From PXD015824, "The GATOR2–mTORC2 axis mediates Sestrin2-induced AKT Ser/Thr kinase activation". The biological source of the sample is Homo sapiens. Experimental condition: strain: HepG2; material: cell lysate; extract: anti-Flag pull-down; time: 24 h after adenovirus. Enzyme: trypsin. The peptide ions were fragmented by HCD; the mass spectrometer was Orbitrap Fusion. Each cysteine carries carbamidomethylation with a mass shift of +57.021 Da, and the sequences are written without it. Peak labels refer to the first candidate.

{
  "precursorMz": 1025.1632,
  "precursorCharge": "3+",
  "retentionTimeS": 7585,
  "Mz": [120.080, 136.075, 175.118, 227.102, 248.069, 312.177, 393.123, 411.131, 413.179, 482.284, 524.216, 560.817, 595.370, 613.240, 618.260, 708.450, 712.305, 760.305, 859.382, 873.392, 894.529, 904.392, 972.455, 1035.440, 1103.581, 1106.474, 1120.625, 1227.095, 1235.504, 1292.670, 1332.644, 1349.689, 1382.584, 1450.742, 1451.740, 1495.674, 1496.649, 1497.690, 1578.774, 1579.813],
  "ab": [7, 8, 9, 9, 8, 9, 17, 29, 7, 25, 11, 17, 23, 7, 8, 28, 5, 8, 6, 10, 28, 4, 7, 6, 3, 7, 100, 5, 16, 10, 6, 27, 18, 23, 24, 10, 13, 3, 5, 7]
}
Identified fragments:
ion	m/z
immonium F	120.080
immonium Y	136.075
y_1	175.118
internal PE	227.102
b_2	248.069
y_2	312.177
b_3-H2O	393.123
b_3	411.131
internal PEW	413.179
y_4	482.284
b_4	524.216
y_9²⁺	560.817
y_5	595.370
b_11²⁺	618.260
y_6	708.450
y_7	894.529
b_8	904.392
b_9	1035.440
b_10	1106.474
y_9	1120.625
b_11	1235.504
y_11	1292.670
y_12	1349.689
b_12	1382.584
y_13	1450.742
y_13 iso1	1451.740
b_13	1495.674
Peptide call: CSYLVGSHMAEFLQTGGDPEWLLGLHR, very high
Mods: only the fixed ones | Formula: C137H205N37O40S2 | Mass error: +3.0 ppm | Intensity explained: 85% | Bonds covered: 19 of 26 | Taxon: Homo sapiens | Precursor neutral mass: 3072.468 Da | Residues whose order the peaks leave open: C1-S2, V5-H8, G17-D18, P19-E20, G24-L25